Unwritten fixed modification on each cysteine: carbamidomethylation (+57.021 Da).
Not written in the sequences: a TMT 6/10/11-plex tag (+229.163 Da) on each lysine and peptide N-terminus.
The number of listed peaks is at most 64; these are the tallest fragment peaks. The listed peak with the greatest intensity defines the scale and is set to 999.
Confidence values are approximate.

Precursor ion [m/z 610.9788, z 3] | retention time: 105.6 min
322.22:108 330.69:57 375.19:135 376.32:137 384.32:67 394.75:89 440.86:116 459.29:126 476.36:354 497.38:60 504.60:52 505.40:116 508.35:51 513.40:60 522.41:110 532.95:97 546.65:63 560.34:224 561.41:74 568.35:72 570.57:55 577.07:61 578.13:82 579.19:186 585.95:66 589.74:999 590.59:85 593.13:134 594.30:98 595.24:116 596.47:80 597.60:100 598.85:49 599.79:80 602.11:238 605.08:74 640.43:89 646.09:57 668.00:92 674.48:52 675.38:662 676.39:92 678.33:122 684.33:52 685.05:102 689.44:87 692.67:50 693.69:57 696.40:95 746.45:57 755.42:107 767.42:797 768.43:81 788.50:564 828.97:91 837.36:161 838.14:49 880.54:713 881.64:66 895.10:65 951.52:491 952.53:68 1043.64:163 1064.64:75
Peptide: YDSTAIYLDTHFR, firm
Elemental formula: C81[13C]4H124N19[15N]O25
Mass error: -0.3 ppm
Share of listed intensity explained: 61%
Bond coverage: 11 of 12
Protein match: NFX1-type zinc finger-containing protein 1 (ZNFX1, Q9P2E3)
Precursor neutral mass: 1829.915 Da
Residues whose order the peaks leave open: Y1-D2
Fragment ions: 767.42 (b5) | 880.54 (b6) | 675.38 (y5) | 788.50 (y6) | 951.52 (y7) | 476.36 (y7++) | 560.34 (y4) | 579.19 (b8++) | 1043.64 (b7) | 459.29 (y3) | 678.33 (b4-H2O) | 595.24 (b3) | 440.86 (b6++) | 522.41 (b7++) | 322.22 (y2) | 755.42 (b11++) | 532.95 (y8++) | 696.40 (b4) | 676.39 (y5 13C) | 828.97 (b12++) | 394.75 (y6++) | 768.43 (b5 13C) | 1064.64 (y8) | 561.41 (y4 13C) | 568.35 (y9++) | 952.53 (y7 13C) | 881.64 (b6 13C) | 513.40 (b7-H2O++) | 746.45 (b11-H2O++) | 508.35 (b2)

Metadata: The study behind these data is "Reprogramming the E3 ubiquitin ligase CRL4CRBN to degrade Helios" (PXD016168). The sample is from Homo sapiens. Sample conditions: run type: fraction series; strain: Jurkat; material: cells; health: T-cell acute lymphoblastic leukemia cell line; time: 4 hours; tmt channels: vehicle (DMSO) x3, ALV1 1 µM, ALV2 1 µM; fraction: 22. The protease used was trypsin. Precursors were fragmented using CID; instrument: Orbitrap Fusion Lumos. Fragment m/z values are accurate only to about 0.5.